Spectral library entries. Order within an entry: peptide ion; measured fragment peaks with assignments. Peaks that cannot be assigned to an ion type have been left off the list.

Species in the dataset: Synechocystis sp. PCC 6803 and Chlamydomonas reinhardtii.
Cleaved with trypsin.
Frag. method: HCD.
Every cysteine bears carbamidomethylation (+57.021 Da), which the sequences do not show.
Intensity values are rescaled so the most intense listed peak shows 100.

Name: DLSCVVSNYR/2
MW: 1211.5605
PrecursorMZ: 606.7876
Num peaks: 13
133.043 9 imm(C(cam))
175.118 12 y1
201.123 90 a2
220.075 6 internal-SC-CO
229.118 33 b2
248.070 14 internal-SC
298.138 6 b3-H2O
347.137 12 internal-SCV
539.255 32 y4
638.324 100 y5
737.391 62 y6
897.424 45 y7
984.451 56 y8
Probability: 99%

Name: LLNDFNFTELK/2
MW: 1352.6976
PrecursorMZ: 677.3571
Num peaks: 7
199.180 100 a2
227.175 18 b2
637.355 13 y5
751.400 15 y6
898.459 28 y7
1013.491 26 y8
1127.531 58 y9
Probability: 99%

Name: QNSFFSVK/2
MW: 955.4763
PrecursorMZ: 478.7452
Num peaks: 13
120.081 97 imm(F)
129.102 40 y1-H2O
130.086 32 y1-NH3
147.113 80 y1
226.082 16 b2-NH3
235.106 21 internal-SF
246.180 24 y2
313.114 26 b3-NH3
333.212 100 y3
469.741 65 p-H2O(2+)
627.349 24 y5
693.299 30 b6-H2O
714.380 59 y6
Probability: 99%

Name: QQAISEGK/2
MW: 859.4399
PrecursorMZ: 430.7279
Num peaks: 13
129.102 98 y1-H2O
130.086 38 y1-NH3
147.113 58 y1
186.124 28 y2-H2O
204.134 95 y2
240.097 66 b2-NH3
311.134 28 b3-NH3
315.165 27 y3-H2O
420.208 100 y4
421.721 59 p-H2O(2+)
423.234 23 b4-H2O
533.291 40 y5
604.328 68 y6
Probability: 99%

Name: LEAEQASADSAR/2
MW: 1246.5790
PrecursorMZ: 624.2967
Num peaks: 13
201.087 22 internal-EA
215.139 73 a2
243.134 81 b2
314.170 26 b3
333.187 20 y3
519.249 15 y5
606.283 66 y6
677.317 84 y7
788.352 24 y8-NH3
805.376 75 y8
934.417 33 y9
1005.456 100 y10
1134.493 11 y11
Probability: 99%